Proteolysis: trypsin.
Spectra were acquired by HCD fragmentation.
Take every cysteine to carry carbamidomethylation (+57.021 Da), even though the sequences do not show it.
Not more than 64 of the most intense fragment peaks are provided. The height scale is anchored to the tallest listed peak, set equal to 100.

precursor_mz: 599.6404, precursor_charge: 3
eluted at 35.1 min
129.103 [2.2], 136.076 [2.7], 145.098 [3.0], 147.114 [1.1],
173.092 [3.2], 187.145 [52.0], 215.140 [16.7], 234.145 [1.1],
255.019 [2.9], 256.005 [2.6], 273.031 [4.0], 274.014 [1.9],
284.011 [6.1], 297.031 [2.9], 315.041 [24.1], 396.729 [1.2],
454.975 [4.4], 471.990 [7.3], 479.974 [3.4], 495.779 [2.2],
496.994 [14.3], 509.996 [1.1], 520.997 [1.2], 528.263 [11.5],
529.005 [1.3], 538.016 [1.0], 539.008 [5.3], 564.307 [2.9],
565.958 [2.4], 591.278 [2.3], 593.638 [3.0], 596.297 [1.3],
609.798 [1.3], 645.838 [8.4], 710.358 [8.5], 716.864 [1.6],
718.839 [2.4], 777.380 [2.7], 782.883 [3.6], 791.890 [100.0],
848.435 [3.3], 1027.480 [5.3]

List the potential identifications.
1. TIYEYHRVELQMSK (near certain, 99%)

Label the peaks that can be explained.
129.10 y1-H2O
136.08 Y immonium
147.11 y1
187.15 a2
215.14 b2
234.15 y2
495.78 y8^2
528.26 y12^3
564.31 y9^2
565.96 y13^3
593.64 parent-H2O^3
596.30 b9^2
645.84 y10^2
710.36 y11^2
716.86 b11^2
782.88 y12-H2O^2
791.89 y12^2
848.44 y13^2